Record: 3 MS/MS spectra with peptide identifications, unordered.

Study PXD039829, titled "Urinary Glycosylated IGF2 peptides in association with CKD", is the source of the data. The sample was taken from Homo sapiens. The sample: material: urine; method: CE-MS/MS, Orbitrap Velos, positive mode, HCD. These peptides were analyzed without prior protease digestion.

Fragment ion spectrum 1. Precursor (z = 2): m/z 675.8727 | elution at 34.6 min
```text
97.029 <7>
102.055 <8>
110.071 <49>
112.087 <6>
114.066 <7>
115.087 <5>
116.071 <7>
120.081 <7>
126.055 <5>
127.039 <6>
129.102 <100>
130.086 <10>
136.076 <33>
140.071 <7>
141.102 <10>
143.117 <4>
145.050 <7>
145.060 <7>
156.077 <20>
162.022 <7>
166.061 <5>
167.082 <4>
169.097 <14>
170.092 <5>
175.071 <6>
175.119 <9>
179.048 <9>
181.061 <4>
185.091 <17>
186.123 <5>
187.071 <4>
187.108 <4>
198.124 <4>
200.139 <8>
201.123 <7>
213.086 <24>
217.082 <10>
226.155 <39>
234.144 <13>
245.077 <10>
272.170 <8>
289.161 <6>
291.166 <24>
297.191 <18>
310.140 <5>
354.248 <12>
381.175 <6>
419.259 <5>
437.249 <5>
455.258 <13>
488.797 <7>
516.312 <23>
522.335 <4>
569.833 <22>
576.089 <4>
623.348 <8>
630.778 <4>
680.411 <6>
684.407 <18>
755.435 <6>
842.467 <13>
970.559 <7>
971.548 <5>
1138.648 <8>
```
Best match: PDPAKSAPAPKKGS
Probability correct: 0.99
Alternatives: none close
What each peak is: 145.060 (y2-H2O), 185.091 (a2), 213.086 (b2), 291.166 (y3), 297.191 (internal PAK), 310.140 (b3), 354.248 (internal PKK), 381.175 (b4), 419.259 (y4), 455.258 (internal PAKSA), 516.312 (y5), 522.335 (internal PAPKK), 569.833 (y12^2+), 623.348 (b13^2+), 684.407 (y7), 755.435 (y8), 842.467 (y9), 970.559 (y10), 971.548 (y10 M+1), 1138.648 (y12)

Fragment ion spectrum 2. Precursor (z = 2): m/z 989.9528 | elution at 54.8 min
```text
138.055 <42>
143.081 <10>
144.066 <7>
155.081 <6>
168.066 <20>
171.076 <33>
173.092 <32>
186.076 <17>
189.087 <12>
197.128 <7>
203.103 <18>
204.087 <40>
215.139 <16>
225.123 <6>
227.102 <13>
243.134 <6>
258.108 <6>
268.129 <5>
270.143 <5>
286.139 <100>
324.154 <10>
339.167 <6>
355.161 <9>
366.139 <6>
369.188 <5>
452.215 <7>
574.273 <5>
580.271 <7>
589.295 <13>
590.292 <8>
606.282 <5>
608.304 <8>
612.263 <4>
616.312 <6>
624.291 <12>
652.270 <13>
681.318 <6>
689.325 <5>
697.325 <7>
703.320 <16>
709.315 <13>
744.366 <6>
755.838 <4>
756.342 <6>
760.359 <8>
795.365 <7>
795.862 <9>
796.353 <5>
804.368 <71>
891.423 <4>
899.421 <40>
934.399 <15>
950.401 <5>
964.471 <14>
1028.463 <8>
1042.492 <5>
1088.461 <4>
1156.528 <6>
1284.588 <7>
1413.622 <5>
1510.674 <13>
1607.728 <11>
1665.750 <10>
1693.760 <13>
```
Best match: ELEPPEQQEPGERQEPS
Probability correct: 0.99
Alternatives: none close
What each peak is: 203.103 (y2), 215.139 (a2), 225.123 (b2-H2O), 243.134 (b2), 324.154 (internal EPP), 355.161 (internal PEQ), 452.215 (internal PPEQ), 580.271 (internal PPEQQ), 612.263 (internal PEQQE), 697.325 (internal PGERQE), 709.315 (internal PPEQQE), 755.838 (y13^2+), 756.342 (y13^2+ M+1), 760.359 (b13^2+), 795.365 (y14-H2O^2+), 795.862 (y14-NH3^2+), 796.353 (y14-NH3^2+ M+1), 804.368 (y14^2+), 899.421 (y8), 1028.463 (y9), 1156.528 (y10), 1284.588 (y11), 1413.622 (y12), 1510.674 (y13), 1607.728 (y14)

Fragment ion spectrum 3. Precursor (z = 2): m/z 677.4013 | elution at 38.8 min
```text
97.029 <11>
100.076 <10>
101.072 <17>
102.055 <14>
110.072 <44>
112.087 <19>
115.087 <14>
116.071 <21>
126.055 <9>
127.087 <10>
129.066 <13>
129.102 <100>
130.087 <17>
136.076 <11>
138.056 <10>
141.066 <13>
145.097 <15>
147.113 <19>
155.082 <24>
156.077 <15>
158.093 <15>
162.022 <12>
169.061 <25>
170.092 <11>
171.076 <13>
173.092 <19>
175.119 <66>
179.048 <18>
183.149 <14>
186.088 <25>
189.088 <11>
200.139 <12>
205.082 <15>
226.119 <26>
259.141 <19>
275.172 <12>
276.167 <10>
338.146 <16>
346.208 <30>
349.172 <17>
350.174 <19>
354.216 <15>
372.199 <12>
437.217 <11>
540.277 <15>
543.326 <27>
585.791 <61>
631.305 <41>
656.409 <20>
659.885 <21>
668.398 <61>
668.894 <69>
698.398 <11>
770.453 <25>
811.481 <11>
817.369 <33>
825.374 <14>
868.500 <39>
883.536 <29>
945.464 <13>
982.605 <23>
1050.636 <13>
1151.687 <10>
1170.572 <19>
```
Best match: QSRVLNLGPITR
Probability correct: 0.99
Alternatives: none close
What each peak is: 101.072 (a1), 112.087 (imm R-NH3), 158.093 (y1-NH3), 175.119 (y1), 259.141 (y2-NH3), 276.167 (y2), 372.199 (b3), 543.326 (y5), 656.409 (y6), 668.398 (p-H2O^2+), 668.894 (p-NH3^2+), 698.398 (b6), 770.453 (y7), 811.481 (b7), 868.500 (b8), 883.536 (y8), 982.605 (y9)